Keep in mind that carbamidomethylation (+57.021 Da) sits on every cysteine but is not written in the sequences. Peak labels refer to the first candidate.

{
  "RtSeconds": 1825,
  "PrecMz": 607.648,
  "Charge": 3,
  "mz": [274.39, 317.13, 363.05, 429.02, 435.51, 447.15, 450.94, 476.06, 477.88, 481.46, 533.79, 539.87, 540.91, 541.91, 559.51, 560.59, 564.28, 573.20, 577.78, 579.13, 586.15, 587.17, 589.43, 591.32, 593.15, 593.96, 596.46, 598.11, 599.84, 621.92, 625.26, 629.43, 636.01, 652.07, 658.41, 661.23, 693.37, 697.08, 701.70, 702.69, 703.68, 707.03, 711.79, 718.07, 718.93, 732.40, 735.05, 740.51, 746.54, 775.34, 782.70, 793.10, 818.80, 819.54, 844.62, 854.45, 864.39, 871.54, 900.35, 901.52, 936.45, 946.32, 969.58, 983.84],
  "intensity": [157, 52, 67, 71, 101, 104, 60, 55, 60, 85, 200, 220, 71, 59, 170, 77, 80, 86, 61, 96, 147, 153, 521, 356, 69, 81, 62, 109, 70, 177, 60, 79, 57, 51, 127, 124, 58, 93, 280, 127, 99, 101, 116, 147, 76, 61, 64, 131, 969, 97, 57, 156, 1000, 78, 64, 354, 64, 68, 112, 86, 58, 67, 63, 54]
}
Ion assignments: 450.94 [y(8)++], 579.13 [b(5)], 621.92 [y(11)++], 701.70 [y(12)++], 707.03 [b(13)-H2O++], 775.34 [b(7)-H2O or y(13)++], 818.80 [y(14)++], 854.45 [y(15)++], 900.35 [y(8)]
Best hit: LASFCDVKPEAVIESR
Estimated confidence: very high
Theoretical neutral mass: 1819.9138 Da; Share of listed intensity explained: 26%; Bonds covered: 5 of 15; Protein match: CTP synthase (pyrG, A0A2T5IF39); Observed mass: 1819.922 Da; Order not shown by the fragments: S3-F4, D6-K8, P9-R16

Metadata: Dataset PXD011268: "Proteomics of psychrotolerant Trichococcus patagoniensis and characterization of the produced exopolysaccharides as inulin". Organism(s): Trichococcus patagoniensis. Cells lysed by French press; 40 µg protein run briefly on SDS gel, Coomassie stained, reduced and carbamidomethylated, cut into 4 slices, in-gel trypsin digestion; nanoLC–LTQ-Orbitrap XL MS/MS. Recorded for this sample: strain: DSM 18806T; material: cells; treatment: growth at 0 °C; extract: French press lysate, in-gel tryptic digest; fraction: gel slice b. Proteolysis was carried out with trypsin. Fragmentation by CID. Fragment m/z values are accurate only to about 0.5.